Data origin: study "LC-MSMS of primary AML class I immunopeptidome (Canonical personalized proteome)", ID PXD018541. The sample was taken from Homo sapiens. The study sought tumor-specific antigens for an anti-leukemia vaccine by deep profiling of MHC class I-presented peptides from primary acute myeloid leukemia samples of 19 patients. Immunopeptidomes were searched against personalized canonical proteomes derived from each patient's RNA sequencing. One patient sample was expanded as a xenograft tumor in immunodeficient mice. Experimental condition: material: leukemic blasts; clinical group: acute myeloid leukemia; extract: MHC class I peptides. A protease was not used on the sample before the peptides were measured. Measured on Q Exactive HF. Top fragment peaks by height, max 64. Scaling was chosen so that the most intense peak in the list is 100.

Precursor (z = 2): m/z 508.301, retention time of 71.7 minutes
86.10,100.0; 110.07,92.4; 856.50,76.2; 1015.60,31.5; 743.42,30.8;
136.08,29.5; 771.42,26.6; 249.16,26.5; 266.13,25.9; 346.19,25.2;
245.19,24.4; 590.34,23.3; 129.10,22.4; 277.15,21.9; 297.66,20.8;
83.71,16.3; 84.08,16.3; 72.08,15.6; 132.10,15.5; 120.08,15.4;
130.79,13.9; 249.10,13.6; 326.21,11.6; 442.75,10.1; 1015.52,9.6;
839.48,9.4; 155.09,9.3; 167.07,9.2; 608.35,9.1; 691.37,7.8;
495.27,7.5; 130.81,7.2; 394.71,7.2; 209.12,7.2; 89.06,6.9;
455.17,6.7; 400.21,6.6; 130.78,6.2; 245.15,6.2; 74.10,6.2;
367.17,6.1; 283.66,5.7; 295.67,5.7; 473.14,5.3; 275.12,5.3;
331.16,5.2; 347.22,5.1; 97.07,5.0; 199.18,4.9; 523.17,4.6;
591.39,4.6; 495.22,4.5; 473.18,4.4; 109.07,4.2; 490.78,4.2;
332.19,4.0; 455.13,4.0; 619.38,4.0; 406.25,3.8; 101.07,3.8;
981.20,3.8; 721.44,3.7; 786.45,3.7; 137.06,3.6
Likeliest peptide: HQTKLYLL
Match confidence: 99%
Modified residues: none
Chemical formula: C48H78N12O12
Calculated monoisotopic mass: 1014.5862 Da
Fragment matches:
m/z 84.08: immonium K-17
m/z 86.10: immonium L/I
m/z 101.07: immonium Q
m/z 110.07: immonium H
m/z 132.10: y1
m/z 136.08: immonium Y
m/z 245.19: y2
m/z 249.10: b2-17
m/z 249.16: int. LY-28
m/z 266.13: b2
m/z 277.15: int. LY
m/z 295.67: b5-18^2+
m/z 367.17: b3
m/z 442.75: b7^2+
m/z 495.27: b4
m/z 590.34: b5-18
m/z 608.35: b5
m/z 743.42: a6
m/z 771.42: b6
m/z 1015.60: precursor